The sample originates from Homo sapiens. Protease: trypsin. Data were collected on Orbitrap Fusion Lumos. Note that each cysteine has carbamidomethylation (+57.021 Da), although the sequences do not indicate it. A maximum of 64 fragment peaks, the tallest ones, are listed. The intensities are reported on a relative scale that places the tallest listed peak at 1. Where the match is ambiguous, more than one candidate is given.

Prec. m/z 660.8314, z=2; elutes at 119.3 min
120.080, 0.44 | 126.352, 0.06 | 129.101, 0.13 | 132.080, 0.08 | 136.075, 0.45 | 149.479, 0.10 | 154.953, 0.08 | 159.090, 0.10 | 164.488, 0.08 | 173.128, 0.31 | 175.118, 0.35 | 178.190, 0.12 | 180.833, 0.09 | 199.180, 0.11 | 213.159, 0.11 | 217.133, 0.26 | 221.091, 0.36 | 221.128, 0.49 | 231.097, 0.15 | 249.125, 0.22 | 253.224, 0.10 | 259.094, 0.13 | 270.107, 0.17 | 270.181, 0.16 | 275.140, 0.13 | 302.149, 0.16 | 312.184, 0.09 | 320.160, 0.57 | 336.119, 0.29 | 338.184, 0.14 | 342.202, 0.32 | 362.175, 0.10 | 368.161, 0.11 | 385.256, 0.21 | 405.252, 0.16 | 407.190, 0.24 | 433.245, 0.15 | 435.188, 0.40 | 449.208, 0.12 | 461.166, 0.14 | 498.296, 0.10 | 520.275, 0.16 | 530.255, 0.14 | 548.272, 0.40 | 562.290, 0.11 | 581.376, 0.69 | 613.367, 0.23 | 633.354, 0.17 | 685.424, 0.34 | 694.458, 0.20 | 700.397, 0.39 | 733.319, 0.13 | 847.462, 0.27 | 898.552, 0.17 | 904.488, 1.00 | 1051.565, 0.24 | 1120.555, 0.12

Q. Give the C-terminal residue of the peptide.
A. The residue is arginine (R).

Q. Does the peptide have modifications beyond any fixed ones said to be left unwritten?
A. No modification to report.

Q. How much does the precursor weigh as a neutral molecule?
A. Neutral mass = 2 × (m/z − 1.00728) = 1319.648 Da.

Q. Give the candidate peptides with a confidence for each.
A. DGPFGFSPLIDR - confident

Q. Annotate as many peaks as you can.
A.
ion	m/z
y8	904.488
imm F	120.080
y6	700.397
y1	175.118
LID internal	342.202
y7	847.462
y9	1051.565
y5	613.367
b3	270.107
GPF internal	302.149
y4-H2O	498.296
Looks chimeric with: EEYGFLPVPLR (2+, m/z 660.35): b2 259.094, y3 385.256, y5 581.376, y6 694.458, y8 898.552